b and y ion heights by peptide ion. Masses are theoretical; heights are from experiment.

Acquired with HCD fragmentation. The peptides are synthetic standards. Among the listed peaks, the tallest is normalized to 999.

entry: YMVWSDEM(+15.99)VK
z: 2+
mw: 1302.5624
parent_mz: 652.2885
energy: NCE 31
Mz: [147.11, 246.18, 295.11, 393.22, 394.18, 455.70, 522.26, 580.26, 637.29, 724.32, 910.40, 1009.47, 1140.51]
y: [83, 22, 999, 75, 131, 16, 130, 15, 114, 647, 845, 541, 79]
ann: ["y1", "y2", "b2", "y3", "b3", "y7^2+", "y4", "b4", "y5", "y6", "y7", "y8", "y9"]

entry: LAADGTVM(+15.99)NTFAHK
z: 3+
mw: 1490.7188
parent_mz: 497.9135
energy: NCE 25
Mz: [147.11, 185.13, 251.64, 256.17, 284.17, 302.17, 355.21, 359.19, 371.19, 428.21, 432.71, 482.24, 502.28, 532.76, 561.27, 603.32, 618.79, 628.33, 654.31, 673.31, 689.82, 717.37, 775.37, 864.40, 889.41, 963.47, 1064.52, 1121.54, 1236.57]
y: [36, 364, 1, 34, 43, 1, 31, 3, 17, 2, 30, 41, 43, 32, 201, 27, 229, 12, 999, 3, 496, 74, 3, 88, 1, 36, 6, 6, 5]
ann: ["y1", "b2", "y4^2+", "b3", "y2", "y5^2+", "y3", "y6^2+", "b4", "b5", "y7^2+", "y8^2+", "y4", "y9^2+", "y10^2+", "y5", "y11^2+", "b7", "y12^2+", "b13^2+", "y13^2+", "y6", "b8", "y7", "b9", "y8", "y9", "y10", "y11"]

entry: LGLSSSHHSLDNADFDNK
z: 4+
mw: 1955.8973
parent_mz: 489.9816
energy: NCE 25
Mz: [147.11, 171.11, 261.16, 262.13, 284.20, 376.18, 416.87, 453.73, 523.25, 567.78, 615.28, 624.80, 638.28, 638.28, 660.32, 709.32, 717.83]
y: [178, 229, 257, 130, 198, 274, 146, 56, 651, 381, 171, 999, 636, 636, 227, 247, 185]
ann: ["y1", "b2", "y2", "y4^2+", "b3", "y3", "b12^3+", "b9^2+", "y4", "b11^2+", "y17^3+", "b12^2+", "y5", "y11^2+", "b13^2+", "y6", "b14^2+"]

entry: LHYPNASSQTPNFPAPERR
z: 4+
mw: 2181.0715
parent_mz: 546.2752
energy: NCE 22
Mz: [166.11, 251.15, 313.16, 331.22, 348.68, 361.86, 363.21, 392.19, 395.54, 414.21, 435.71, 438.23, 467.24, 493.76, 496.25, 499.74, 519.93, 542.29, 550.26, 590.30, 592.81, 625.31, 644.65, 656.84, 690.34, 696.35, 700.36, 743.87, 779.39, 783.38, 870.41, 998.47, 1099.52]
y: [6, 66, 35, 10, 52, 94, 8, 67, 30, 57, 24, 9, 29, 11, 24, 30, 14, 999, 107, 8, 322, 80, 18, 222, 10, 149, 345, 83, 10, 54, 17, 21, 11]
ann: ["y2^2+", "b2", "b5^2+", "y2", "b6^2+", "y9^3+", "y6^2+", "b7^2+", "y10^3+", "b3", "b8^2+", "y11^3+", "y12^3+", "y8^2+", "y13^3+", "b9^2+", "y14^3+", "y9^2+", "b10^2+", "y16^3+", "y10^2+", "b5", "y17^3+", "y11^2+", "y18^3+", "b6", "y12^2+", "y13^2+", "y14^2+", "b7", "b8", "b9", "b10"]

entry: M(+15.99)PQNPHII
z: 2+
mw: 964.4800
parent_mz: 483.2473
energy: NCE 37
Mz: [132.10, 245.10, 245.19, 361.16, 373.15, 382.24, 409.73, 479.30, 487.20, 584.25, 593.34, 818.45]
y: [404, 343, 493, 407, 204, 610, 203, 999, 751, 445, 198, 217]
ann: ["y1", "b2", "y2", "b6^2+", "b3", "y3", "y7^2+", "y4", "b4", "b5", "y5", "y7"]

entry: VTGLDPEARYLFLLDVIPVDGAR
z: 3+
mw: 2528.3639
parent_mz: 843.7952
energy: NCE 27
Mz: [175.12, 201.12, 246.16, 258.14, 303.18, 307.67, 371.23, 486.26, 527.80, 551.78, 608.32, 614.33, 681.86, 727.41, 738.40, 794.94, 826.48, 852.45, 901.99, 941.51, 1022.56, 1054.59, 1080.08, 1165.13, 1215.64, 1215.66, 1362.71, 1475.79]
y: [50, 177, 33, 27, 117, 169, 57, 157, 34, 43, 68, 999, 161, 330, 164, 86, 160, 354, 48, 341, 430, 159, 107, 204, 70, 70, 107, 50]
ann: ["y1", "b2", "y2", "b3", "y3", "y6^2+", "b4", "b5", "y10^2+", "b10^2+", "b11^2+", "y6", "b12^2+", "y7", "b13^2+", "b14^2+", "y8", "b15^2+", "b16^2+", "y9", "y18^2+", "y10", "y19^2+", "y21^2+", "b11", "y22^2+", "b12", "b13"]

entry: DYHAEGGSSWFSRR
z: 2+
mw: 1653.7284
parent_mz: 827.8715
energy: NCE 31
Mz: [175.12, 416.16, 487.19, 520.26, 616.24, 620.30, 688.83, 770.36, 1039.51, 1239.59, 1480.62]
y: [215, 198, 49, 36, 109, 24, 169, 999, 95, 40, 70]
ann: ["y1", "b3", "b4", "y9^2+", "b5", "y11^2+", "y12^2+", "y13^2+", "y9", "y11", "b13"]

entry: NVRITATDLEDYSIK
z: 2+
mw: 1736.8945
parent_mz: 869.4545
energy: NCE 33
Mz: [147.11, 260.20, 347.23, 510.29, 557.30, 614.81, 871.46, 982.47, 984.55, 1113.59, 1228.62, 1255.61, 1391.68, 1478.71, 1591.80]
y: [882, 319, 357, 457, 266, 250, 765, 256, 238, 403, 999, 270, 289, 456, 301]
ann: ["y1", "y2", "y3", "y4", "b10^2+", "b11^2+", "b8", "y8", "b9", "b10", "b11", "y11", "b12", "b13", "b14"]

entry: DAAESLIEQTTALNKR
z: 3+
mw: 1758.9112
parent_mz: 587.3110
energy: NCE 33
Mz: [175.12, 187.07, 258.11, 303.21, 387.15, 402.24, 417.26, 466.27, 474.18, 530.34, 530.79, 587.33, 601.38, 643.88, 687.39, 702.43, 751.91, 787.43, 803.47, 931.53, 1060.57, 1173.66]
y: [144, 999, 368, 41, 53, 18, 106, 80, 27, 128, 237, 791, 145, 188, 595, 224, 304, 345, 300, 272, 382, 124]
ann: ["y1", "b2", "b3", "y2", "b4", "y7^2+", "y3", "y8^2+", "b5", "y4", "y9^2+", "y10^2+", "y5", "y11^2+", "y12^2+", "y6", "y13^2+", "y14^2+", "y7", "y8", "y9", "y10"]

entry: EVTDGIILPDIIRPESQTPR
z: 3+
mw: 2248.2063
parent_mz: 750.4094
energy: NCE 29
Mz: [175.12, 229.12, 330.17, 502.21, 588.31, 598.84, 615.30, 656.35, 704.88, 717.35, 728.38, 761.42, 814.41, 817.96, 874.51, 903.02, 960.53, 989.53, 1011.05]
y: [36, 119, 33, 56, 34, 136, 201, 60, 517, 53, 32, 533, 61, 999, 83, 320, 217, 38, 366]
ann: ["y1", "b2", "b3", "b5", "y5", "y10^2+", "b6", "y11^2+", "y12^2+", "y6", "b7", "y13^2+", "y7", "y14^2+", "y15^2+", "y16^2+", "y17^2+", "b18^2+", "y18^2+"]